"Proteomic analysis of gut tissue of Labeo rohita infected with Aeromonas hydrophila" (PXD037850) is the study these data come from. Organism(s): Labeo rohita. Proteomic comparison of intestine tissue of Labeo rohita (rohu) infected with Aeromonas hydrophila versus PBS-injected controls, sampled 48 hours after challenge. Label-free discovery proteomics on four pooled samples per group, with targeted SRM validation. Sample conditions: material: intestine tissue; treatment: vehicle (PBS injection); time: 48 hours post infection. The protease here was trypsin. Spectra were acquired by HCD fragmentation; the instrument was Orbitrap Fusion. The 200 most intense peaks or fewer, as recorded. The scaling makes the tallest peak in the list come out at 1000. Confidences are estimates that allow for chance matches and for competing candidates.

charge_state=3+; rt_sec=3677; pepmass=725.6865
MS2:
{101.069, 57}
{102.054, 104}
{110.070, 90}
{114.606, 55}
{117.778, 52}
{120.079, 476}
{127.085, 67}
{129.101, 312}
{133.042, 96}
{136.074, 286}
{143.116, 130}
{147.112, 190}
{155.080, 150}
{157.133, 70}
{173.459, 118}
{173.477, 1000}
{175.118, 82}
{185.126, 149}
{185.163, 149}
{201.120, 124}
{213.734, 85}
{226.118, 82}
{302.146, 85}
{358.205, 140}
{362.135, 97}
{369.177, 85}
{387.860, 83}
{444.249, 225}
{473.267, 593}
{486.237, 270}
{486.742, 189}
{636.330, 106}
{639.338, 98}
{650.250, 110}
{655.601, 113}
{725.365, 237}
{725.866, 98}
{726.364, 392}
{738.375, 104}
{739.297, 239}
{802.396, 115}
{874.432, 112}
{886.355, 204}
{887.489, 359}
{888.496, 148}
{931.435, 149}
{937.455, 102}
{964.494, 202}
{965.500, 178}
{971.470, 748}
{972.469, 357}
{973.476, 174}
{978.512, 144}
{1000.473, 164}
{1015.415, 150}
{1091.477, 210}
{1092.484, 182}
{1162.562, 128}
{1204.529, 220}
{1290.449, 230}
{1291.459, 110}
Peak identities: 102.05 -> immonium E, 129.10 -> y1-H2O+, 133.04 -> immonium C(cam), 136.07 -> immonium Y, 147.11 -> y1+, 226.12 -> b2-H2O+, 358.21 -> y3+, 486.24 -> y9++, 486.74 -> y9++ 13C, 639.34 -> b6+, 802.40 -> b7+, 874.43 -> y8+, 931.44 -> b8+, 971.47 -> y9+, 972.47 -> y9+ 13C, 973.48 -> y9+ 13C2, 1091.48 -> b9+, 1092.48 -> b9+ 13C
Putative peptide: KDPLANYEC[Carbamidomethyl]LPSNVTDNPK
Estimated probability: 90%
PTMs: carbamidomethylation on C9
Calculated monoisotopic mass: 2174.0314 Da
Precursor error: +2.9 ppm
Explained intensity: 33%
Stretches of unproven order: K1-N6, S12-D16, N17-P18
Probably co-isolated: HDGQETAFEC[Carbamidomethyl]DPGFIPTQK (3+), giving 473.27 -> y4+, 739.30 -> b7+, 886.36 -> b8+, 887.49 -> y8+, 1290.45 -> b11+